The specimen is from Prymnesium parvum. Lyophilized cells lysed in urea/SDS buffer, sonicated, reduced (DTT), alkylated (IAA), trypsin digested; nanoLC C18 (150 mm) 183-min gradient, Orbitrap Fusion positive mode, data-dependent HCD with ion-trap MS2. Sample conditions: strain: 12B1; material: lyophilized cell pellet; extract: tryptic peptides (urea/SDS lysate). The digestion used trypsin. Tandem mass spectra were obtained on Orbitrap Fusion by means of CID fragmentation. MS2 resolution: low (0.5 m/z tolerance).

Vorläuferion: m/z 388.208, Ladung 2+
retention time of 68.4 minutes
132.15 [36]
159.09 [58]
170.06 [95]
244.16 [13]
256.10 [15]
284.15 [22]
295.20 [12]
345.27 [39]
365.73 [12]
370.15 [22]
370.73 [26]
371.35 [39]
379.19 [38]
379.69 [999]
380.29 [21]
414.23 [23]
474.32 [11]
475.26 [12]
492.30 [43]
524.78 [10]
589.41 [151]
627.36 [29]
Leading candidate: MGTKGGPK (prob. 90%)
Mods: none
Theoretical neutral mass: 774.4058 Da
Matched intensity: 62%
Bonds covered: 2 of 7
Protein's organism: Prymnesium parvum
Precursor neutral mass: 774.401 Da
Order not shown by the fragments: M1-G5, P7-K8
Annotation: 244.16: y2, 475.26: b5, 284.15: y3-NH3, 627.36: y7-NH3, 379.69: precursor-H2O++